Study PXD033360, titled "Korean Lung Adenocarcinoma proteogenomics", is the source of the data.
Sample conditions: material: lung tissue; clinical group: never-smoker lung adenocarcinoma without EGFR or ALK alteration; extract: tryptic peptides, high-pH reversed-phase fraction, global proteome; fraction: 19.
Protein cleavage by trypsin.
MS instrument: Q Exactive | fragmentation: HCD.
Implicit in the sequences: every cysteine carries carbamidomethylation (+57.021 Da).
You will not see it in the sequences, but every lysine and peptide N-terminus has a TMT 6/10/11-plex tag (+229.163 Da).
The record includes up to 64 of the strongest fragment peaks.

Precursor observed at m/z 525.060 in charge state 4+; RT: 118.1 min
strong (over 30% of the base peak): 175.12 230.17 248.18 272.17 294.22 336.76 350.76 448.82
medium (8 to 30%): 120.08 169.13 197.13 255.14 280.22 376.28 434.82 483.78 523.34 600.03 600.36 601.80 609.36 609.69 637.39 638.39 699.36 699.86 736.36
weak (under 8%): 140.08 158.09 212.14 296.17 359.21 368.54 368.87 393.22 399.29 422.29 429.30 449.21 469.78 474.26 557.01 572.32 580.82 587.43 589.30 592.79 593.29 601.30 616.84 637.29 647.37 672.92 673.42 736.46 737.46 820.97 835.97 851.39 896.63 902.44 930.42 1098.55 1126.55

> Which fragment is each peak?
175.12 (y1 +R) | 272.17 (y2 +P) | 589.30 (y5 +TSE) | 736.36 (y6 +F) | 851.39 (y7 +D) | 601.30 (y10^2 +PPR) | 699.36 (y12^2 +PV) | 587.43 (b1 +K) | 294.22 (b1^2) | 350.76 (b2^2 +I) | 399.29 (b3^2 +P) | 896.63 (b4 +V) | 448.82 (b4^2) | 609.36 (b12^3) | 158.09 (y1-NH3) | 255.14 (y2-NH3) | 592.79 (y10-NH3^2) | 672.92 (b8-NH3^2) | 169.13 (internal PV-CO) | 197.13 (internal PV) | 120.08 (Imm-F) | 230.17 (tag ion) | 593.29 (y10-NH3^2 M+1) | 601.80 (y10^2 M+1) | 609.69 (b12^3 M+1) | 673.42 (b8-NH3^2 M+1) | 699.86 (y12^2 M+1)

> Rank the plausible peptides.
  KIPVPPRDFTSEPR | 99%

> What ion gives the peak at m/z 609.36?
m/z 609.36, ion b12^3, the first 12 residues (KIPVPPRDFTSE), charge 3+.